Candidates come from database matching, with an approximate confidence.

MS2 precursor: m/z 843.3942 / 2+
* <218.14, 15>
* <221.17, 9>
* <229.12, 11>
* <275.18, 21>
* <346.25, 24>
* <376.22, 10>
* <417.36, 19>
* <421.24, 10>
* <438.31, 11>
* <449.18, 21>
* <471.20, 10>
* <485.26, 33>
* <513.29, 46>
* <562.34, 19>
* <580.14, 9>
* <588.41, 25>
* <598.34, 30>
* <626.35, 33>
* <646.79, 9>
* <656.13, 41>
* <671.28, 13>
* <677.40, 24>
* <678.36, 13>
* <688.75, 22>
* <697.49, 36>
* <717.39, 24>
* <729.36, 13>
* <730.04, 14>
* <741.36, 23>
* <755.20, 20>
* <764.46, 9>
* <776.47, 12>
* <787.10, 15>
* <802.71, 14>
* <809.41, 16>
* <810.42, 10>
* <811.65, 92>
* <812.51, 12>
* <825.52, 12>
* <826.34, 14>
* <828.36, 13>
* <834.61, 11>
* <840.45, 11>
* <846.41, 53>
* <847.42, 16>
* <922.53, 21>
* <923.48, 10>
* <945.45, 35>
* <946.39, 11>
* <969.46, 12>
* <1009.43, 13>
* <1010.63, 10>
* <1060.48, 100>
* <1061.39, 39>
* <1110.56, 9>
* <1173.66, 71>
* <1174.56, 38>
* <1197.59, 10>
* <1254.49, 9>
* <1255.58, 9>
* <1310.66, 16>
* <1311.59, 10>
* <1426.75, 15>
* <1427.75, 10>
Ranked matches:
1. LDM(+15.99)HLDVEEGNAAGAK (99%)
Formula: C69H112N20O27S
Calculated mass: 1684.7726 Da
Intensity explained: 59%
Bonds covered: 13 of 15
Peak identities: y2 218.14, b2 229.12, y3 275.18, y4 346.25, b3 376.22, y5 417.36, a4 or b8++ 485.26, b4 513.29, y7 588.41, a5 598.34, b5 626.35, y13++ 656.13, y8 717.39, y14++ 729.36, b6 741.36, y15++ 787.10, precursor-H2O++ 834.61, b7 840.45, y9 846.41, y9 isotope 847.42, y10 945.45, y10 isotope 946.39, b8 969.46, y11 1060.48, y11 isotope 1061.39, y12 1173.66, y12 isotope 1174.56, y13 1310.66, y13 isotope 1311.59

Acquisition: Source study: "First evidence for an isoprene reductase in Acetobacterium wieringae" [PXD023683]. Sample conditions: organism: enrichment culture (Acetobacterium wieringae and Comamonas sp.); material: cells; medium: H2/bicarbonate minimal medium; treatment: no isoprene; time: 10 days. Protease used: trypsin. Which instrument and fragmentation? Orbitrap Fusion Lumos and HCD. Fragment m/z values are accurate only to about 0.5.